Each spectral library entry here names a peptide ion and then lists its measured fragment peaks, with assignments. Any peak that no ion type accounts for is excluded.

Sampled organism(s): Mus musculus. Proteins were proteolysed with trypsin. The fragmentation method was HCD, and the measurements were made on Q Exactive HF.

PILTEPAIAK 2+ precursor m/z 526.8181
129.102,0.22 [y(1)-H2O]
130.086,0.11 [y(1)-NH3]
147.112,0.30 [y(1)]
183.148,1.00 [a(2)]
211.143,0.44 [b(2)]
218.149,0.42 [y(2)]
282.180,0.09 [internal-PAI]
331.232,0.69 [y(3)]
499.322,0.35 [y(5)]
729.412,0.20 [y(7)]
842.495,0.45 [y(8)]
955.576,0.11 [y(9)]
How sure: near certain, 99%

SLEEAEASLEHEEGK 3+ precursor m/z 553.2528
129.102,0.11 [y(1)-H2O]
130.086,0.06 [y(1)-NH3]
147.112,0.08 [y(1)]
173.091,0.12 [internal-EA-CO]
173.128,1.00 [a(2)]
201.086,0.14 [internal-EA]
201.122,0.26 [b(2)]
204.133,0.11 [y(2)]
215.138,0.18 [internal-LE-CO]
231.096,0.08 [internal-EE-CO]
241.080,0.07 [internal-EE-H2O]
243.132,0.20 [internal-LE]
259.091,0.09 [internal-EE]
312.117,0.10 [internal-EEA-H2O]
330.128,0.05 [internal-EEA]
500.240,0.06 [y(9)++]
555.754,0.06 [y(10)-H2O++]
599.277,0.11 [y(5)]
720.316,0.04 [y(13)-H2O++]
728.318,0.09 [y(6)]
841.401,0.08 [y(7)]
928.432,0.16 [y(8)]
999.470,0.16 [y(9)]
1128.512,0.06 [y(10)]
1199.551,0.05 [y(11)]
How sure: near certain, 99%